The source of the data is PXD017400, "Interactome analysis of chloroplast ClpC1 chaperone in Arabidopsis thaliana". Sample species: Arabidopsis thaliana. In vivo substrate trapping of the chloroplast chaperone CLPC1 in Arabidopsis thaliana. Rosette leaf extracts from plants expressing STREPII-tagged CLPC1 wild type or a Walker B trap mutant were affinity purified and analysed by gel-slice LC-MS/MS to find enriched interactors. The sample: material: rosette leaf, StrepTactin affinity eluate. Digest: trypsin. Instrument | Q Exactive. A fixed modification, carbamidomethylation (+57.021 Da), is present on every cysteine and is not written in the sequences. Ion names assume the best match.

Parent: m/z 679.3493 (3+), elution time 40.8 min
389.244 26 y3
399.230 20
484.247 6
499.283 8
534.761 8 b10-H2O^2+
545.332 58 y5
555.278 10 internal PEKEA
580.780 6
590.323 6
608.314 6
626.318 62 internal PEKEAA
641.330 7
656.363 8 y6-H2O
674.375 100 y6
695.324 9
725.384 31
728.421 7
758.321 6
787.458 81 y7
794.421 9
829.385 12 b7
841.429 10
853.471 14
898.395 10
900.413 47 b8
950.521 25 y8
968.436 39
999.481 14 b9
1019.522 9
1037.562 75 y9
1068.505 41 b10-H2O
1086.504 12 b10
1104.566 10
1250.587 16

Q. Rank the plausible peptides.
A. [Gln->pyro-Glu]-QYPEKEAAVSYLEGVIEK [near certain]

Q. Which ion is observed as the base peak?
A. That's y6 at m/z 674.375, in other words the last 6 residues (EGVIEK), charge 1+.

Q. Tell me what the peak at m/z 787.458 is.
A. That's y7 at m/z 787.458, in other words the last 7 residues (LEGVIEK), charge 1+.

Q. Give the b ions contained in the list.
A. b7, b8, b9 and b10.

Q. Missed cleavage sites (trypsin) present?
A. The missed-cleavage count is 1, with no cut after K5.